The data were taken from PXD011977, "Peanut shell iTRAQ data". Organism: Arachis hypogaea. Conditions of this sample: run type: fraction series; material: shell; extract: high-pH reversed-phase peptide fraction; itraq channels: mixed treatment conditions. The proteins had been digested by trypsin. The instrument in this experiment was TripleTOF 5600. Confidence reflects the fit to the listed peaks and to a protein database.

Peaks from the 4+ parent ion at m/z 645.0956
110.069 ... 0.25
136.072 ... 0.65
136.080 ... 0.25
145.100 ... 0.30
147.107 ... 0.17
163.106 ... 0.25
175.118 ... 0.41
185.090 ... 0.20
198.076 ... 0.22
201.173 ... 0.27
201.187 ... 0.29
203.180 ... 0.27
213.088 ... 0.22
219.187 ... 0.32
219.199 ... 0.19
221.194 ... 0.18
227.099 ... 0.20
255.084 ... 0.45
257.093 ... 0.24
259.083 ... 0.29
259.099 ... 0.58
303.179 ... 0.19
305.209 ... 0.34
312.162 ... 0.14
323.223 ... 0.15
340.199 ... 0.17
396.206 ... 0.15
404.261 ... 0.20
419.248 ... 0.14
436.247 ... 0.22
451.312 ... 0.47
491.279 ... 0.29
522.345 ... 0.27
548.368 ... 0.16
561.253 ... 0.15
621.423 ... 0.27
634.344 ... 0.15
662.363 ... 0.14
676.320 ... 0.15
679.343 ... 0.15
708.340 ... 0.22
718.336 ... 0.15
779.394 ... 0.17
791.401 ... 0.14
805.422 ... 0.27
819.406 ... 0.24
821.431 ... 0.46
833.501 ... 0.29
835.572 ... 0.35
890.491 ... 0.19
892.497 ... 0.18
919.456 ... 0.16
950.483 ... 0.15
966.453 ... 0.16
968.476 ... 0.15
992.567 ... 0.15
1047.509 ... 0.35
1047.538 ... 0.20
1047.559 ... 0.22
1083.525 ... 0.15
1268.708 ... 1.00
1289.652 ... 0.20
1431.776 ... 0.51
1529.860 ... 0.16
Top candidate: [iTRAQ8plex]-VK[iTRAQ8plex]GEMDYVPELFEEQR (95%)
Modified residues: an iTRAQ 8-plex tag on the N-terminus and an iTRAQ 8-plex tag on K2
Elemental formula: C101[13C]14H181N27[15N]2O35S
Precursor error: +4.9 ppm
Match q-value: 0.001
Measured neutral mass: 2576.353 Da
Residues whose order the peaks leave open: V1-D6, P9-E10
Identified fragments: [(175.12, "y1+"), (303.18, "y2+"), (561.25, "y4+"), (708.34, "y5+"), (821.43, "y6+"), (1047.51, "y8+"), (1268.71, "b6+"), (1431.78, "b7+")]